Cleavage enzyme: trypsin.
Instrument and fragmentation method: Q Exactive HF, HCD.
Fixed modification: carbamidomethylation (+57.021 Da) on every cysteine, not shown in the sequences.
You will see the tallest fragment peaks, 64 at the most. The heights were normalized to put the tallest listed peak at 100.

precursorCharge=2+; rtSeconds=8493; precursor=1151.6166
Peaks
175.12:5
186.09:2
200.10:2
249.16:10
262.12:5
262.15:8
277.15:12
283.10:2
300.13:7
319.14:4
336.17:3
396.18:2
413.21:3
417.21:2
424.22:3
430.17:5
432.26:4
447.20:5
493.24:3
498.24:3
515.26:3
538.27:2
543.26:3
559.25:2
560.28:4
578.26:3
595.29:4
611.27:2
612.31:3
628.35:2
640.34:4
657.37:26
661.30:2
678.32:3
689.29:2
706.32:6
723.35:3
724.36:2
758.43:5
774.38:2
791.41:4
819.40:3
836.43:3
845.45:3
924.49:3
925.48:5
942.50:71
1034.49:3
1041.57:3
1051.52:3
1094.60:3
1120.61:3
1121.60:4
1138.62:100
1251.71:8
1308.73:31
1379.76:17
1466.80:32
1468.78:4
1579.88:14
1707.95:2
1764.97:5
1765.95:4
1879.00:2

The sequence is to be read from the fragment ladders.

Precursor m/z = 1151.6166, charge = 2+, neutral mass = 2301.219 Da.

y series, reading in from the C-terminus, initial value water plus a proton (19.018):
y1 175.12: +156.10 = R
y2 262.15: +87.03 = S
y 657.37: +395.22 = an unassigned stretch
y 845.45: +188.08 = a gap that may be G + M, or S + T (this step gives no order)
y 942.50: +97.05 = P
y 1041.57: +99.07 = V
y 1138.62: +97.05 = P
y 1251.71: +113.09 = L/I
y 1308.73: +57.02 = G
y 1379.76: +71.03 = A
y 1466.80: +87.04 = S
y 1579.88: +113.08 = L/I
y 1707.95: +128.07 = Q
y 1764.97: +57.02 = G
y 1879.00: +114.03 = N
Interval from the last y ion to the full peptide (MH+): 423.23 = an unassigned stretch

Start at 1.007 (a proton) and follow the b series from the N-terminus:
b2 277.15: +276.14 = a gap that may be L/I + Y (this step gives no order)
b3 424.22: +147.07 = F
b4 538.27: +114.05 = N
b5 595.29: +57.02 = G
b6 723.35: +128.06 = Q
b7 836.43: +113.08 = L/I
b 1051.52: +215.09 = a gap that may be N + T, or Q + S (this step gives no order)

Partial sequence: {276.14}FNGQLSAGLPVP{188.08}{395.22}SR. L is written for L/I.

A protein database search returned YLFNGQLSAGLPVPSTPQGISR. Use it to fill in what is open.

276.14 Da is YL, whose residues add up to 276.147.
188.08 Da is ST, whose residues add up to 188.080.
395.22 Da is PQGI, whose residues add up to 395.217.
Peptide mass: 2301.212 Da (calculated).

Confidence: 99%
Assigned peaks: 175.12 = y1 | 186.09 = int GQ | 249.16 = a2 | 262.12 = int FN | 262.15 = y2 | 277.15 = b2 | 300.13 = int NGQ | 319.14 = int FNG | 413.21 = int NGQL | 424.22 = b3 | 447.20 = int FNGQ | 538.27 = b4 | 578.26 = b5-NH3 | 595.29 = b5 | 640.34 = y6-NH3 | 657.37 = y6 | 706.32 = b6-NH3 | 723.35 = b6 | 819.40 = b7-NH3 | 836.43 = b7 | 845.45 = y8 | 924.49 = y9-H2O | 925.48 = y9-NH3 | 942.50 = y9 | 1034.49 = b10-NH3 | 1041.57 = y10 | 1051.52 = b10 | 1120.61 = y11-H2O | 1121.60 = y11-NH3 | 1138.62 = y11 | 1251.71 = y12 | 1308.73 = y13 | 1379.76 = y14 | 1466.80 = y15 | 1579.88 = y16 | 1707.95 = y17 | 1764.97 = y18 | 1879.00 = y19